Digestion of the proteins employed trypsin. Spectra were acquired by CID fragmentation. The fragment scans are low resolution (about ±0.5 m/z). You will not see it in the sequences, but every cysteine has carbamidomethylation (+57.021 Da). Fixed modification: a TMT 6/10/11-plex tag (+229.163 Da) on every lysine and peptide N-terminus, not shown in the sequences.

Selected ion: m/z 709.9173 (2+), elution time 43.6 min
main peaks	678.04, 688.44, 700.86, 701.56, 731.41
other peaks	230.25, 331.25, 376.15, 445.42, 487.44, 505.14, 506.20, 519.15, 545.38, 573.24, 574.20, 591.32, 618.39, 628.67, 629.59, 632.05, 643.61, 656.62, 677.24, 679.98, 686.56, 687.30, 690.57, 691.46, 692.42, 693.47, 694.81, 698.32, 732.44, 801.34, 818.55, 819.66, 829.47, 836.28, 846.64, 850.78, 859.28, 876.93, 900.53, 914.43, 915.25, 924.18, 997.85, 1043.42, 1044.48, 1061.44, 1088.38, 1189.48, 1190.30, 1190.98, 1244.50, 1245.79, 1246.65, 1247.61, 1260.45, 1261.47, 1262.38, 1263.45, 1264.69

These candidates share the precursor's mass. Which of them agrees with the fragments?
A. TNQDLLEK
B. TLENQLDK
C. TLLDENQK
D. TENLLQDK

Option A: TNQDLLEK. Count the b and y ions that match: 14 for A, 8 for B, 7 for C and 7 for D.

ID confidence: 0.99
Annotation: 688.44 is b4 | 731.41 is y4 | 700.86 is parent-18^2 | 376.15 is y1 | 1043.42 is b7 | 505.14 is y2 | 914.43 is b6 | 801.34 is b5 | 618.39 is y3 | 1088.38 is y7 | 732.44 is y4 iso1 | 573.24 is b3 | 331.25 is b1 | 1044.48 is b7 iso1 | 506.20 is y2 iso1 | 574.20 is b3 iso1 | 829.47 is y5-17 | 915.25 is b6 iso1